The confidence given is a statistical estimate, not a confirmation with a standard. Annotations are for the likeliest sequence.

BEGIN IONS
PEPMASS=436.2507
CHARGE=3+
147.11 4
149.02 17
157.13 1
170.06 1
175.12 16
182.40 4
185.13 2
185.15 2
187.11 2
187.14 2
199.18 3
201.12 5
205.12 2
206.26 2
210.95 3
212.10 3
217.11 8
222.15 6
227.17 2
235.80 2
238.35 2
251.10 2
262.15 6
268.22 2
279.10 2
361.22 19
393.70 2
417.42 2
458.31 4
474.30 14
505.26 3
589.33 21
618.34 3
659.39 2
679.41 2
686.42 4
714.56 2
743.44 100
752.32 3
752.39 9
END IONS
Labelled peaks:
175.12 y1 +R
262.15 y2 +S
361.22 y3 +V
474.30 y4 +L
589.33 y5 +D
752.39 y6 +Y
212.10 b3-H2O
Peptide: ATGVLLYDLVSR
Match probability: 99%
PTMs: none; Elemental formula: C59H99N15O18; Mass error: +0.8 ppm; Cleavages seen: 6 of 11; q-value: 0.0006; Species: Mus musculus

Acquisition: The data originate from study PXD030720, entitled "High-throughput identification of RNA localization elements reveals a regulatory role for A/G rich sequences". Source organism: Mus musculus. The sample: material: RNA pull-down eluate from differentiated neuronal cell lysate; extract: desthiobiotinylated RNA affinity purification. Digestion: trypsin. Instrument: Q Exactive HF. Multiply charged fragments may be listed at their singly charged m/z, since the data were charge-deconvoluted.